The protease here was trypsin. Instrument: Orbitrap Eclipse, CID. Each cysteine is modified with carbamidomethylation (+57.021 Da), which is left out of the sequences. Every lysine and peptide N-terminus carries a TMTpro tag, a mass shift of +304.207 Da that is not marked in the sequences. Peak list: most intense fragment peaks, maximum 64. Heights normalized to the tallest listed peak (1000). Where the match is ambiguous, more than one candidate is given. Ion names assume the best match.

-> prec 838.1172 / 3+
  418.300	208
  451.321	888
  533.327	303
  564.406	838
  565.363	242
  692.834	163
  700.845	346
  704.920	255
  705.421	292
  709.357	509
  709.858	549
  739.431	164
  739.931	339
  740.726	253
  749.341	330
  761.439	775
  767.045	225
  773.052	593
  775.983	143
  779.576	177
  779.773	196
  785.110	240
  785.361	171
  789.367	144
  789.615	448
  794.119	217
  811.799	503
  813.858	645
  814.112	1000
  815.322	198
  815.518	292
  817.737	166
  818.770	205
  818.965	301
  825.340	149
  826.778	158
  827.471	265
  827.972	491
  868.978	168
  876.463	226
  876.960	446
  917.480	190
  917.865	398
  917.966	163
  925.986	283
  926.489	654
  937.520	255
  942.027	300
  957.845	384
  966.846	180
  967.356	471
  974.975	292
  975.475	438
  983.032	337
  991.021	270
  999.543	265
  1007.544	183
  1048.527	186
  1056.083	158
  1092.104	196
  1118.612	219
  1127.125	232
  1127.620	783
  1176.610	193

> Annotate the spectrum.
b1+ 418.300 | y1+ 451.321 | b2+ 533.327 | y2+ 564.406 | b7++ 704.920 | b7++ M+1 705.421 | b8-H3PO4++ 739.431 | b4+ 761.439 | y9-H3PO4++ 827.471 | y9-H3PO4++ M+1 827.972 | y9++ 876.463 | y9++ M+1 876.960 | b11-H3PO4++ 925.986 | y5+ 937.520 | b11++ 974.975 | b11++ M+1 975.475

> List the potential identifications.
1. IDIDTKNS[Phospho]EEDLK, probability 0.98

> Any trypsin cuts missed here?
Number missed: 1, directly after K6.